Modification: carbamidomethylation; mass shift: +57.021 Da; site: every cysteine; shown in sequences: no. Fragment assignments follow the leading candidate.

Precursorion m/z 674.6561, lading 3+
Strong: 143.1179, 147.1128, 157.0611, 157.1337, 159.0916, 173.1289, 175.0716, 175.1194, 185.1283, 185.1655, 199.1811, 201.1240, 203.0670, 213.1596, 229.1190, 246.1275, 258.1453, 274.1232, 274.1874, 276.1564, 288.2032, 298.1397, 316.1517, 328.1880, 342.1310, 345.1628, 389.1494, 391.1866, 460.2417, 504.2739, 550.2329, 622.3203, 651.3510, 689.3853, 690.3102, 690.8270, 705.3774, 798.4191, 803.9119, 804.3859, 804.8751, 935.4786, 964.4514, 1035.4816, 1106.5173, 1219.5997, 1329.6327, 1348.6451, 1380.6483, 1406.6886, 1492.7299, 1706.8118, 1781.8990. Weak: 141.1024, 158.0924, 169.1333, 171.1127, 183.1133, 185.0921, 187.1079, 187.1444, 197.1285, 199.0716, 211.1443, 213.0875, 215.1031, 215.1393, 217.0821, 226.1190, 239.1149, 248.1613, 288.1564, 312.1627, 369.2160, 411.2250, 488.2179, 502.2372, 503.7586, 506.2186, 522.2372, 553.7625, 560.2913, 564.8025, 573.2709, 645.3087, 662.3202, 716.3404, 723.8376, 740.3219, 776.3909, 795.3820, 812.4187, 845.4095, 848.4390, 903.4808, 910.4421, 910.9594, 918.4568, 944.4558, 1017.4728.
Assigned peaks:
1106.5173 → y10
1035.4816 → y9
316.1517 → b3
804.3859 → y14^2
1219.5997 → y11
964.4514 → y8
389.1494 → internal DLC
203.0670 → b2
276.1564 → y2
1706.8118 → y15
1492.7299 → y13
690.3102 → y12^2
258.1453 → y2-H2O
298.1397 → b3-H2O
504.2739 → y4
328.1880 → internal DLV
175.0716 → a2
147.1128 → y1
391.1866 → y3
689.3853 → y6
345.1628 → internal CLA
288.1564 → a3
502.2372 → internal DLCL
845.4095 → y15-NH3^2
1017.4728 → y9-H2O
795.3820 → y14-H2O^2
553.7625 → y10^2
488.2179 → internal VDLC
910.4421 → y16^2
Candidate sequences: {"SDLVDLCLAACDGKLDEK": "99%"}
Modifications: only the fixed ones; Precursor error: +1.0 ppm; Intensity explained: 45%; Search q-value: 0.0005; From protein: Phosphoribosylamine--glycine ligase (purD, A0A427KF60); Protein positions: 305-322; Organism: Enterobacter cloacae; Stretches of unproven order: S1-D2, C11-D12, G13-K14

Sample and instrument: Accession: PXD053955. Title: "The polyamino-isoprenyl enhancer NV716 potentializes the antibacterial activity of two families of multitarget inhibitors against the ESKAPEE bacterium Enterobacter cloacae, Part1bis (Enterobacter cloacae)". The sample was obtained from Enterobacter cloacae. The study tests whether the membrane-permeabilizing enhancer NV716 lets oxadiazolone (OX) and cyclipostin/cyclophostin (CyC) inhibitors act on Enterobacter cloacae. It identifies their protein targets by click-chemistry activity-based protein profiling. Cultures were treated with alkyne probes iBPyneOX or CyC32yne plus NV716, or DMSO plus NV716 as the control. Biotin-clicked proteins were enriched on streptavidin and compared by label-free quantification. Experimental condition: strain: ATCC 23355; material: cell lysate; extract: streptavidin enrichment of click-labelled proteins. The protease used was trypsin. Measurements were performed with Q Exactive Plus as the instrument. These are deconvoluted peaks, so an ion of higher charge, the precursor included, can appear at its 1+ m/z.